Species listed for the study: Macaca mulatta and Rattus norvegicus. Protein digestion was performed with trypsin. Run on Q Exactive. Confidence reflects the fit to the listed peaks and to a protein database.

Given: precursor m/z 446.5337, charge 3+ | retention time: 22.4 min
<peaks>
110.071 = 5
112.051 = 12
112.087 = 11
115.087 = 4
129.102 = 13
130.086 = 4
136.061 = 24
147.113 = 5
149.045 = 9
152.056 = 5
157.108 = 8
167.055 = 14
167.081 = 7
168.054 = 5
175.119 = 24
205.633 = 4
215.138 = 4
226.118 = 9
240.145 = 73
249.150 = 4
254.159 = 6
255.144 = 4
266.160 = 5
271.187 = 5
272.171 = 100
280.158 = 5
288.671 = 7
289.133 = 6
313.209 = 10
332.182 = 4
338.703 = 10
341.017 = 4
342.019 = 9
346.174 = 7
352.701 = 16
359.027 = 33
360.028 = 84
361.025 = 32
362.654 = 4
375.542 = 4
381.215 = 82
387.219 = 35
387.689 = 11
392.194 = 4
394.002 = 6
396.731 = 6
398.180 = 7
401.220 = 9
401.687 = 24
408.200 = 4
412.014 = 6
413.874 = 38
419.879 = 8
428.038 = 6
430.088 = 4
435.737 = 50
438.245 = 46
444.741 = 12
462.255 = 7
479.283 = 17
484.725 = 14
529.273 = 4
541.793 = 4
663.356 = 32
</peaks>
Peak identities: 175.119 y1, 272.171 y2, 313.209 b2, 157.108 b2^2+, 205.633 b3^2+, 289.133 b4^2+, 401.687 b6^2+, 254.159 y2-H2O, 255.144 y2-NH3, 438.245 y4-H3PO4, 663.356 y6-H3PO4, 332.182 y6-H3PO4^2+, 479.283 b4-H3PO4, 240.145 b4-H3PO4^2+, 288.671 b5-H3PO4^2+, 352.701 b6-H3PO4^2+, 484.725 b8-H3PO4^2+, 413.874 parent-H3PO4^3+, 226.118 internal PQ, 112.087 immonium R-NH3
Sequence: RRPS[+79.9663]PQPS[+79.9663]PR (prob. 0.99)
Elemental formula: C49H86N20O20P2
Theoretical neutral mass: 1336.5802 Da
Precursor mass error: -0.7 ppm
Intensity explained: 44%
Backbone bonds with an ion: 6 of 9
Precursor neutral mass: 1336.579 Da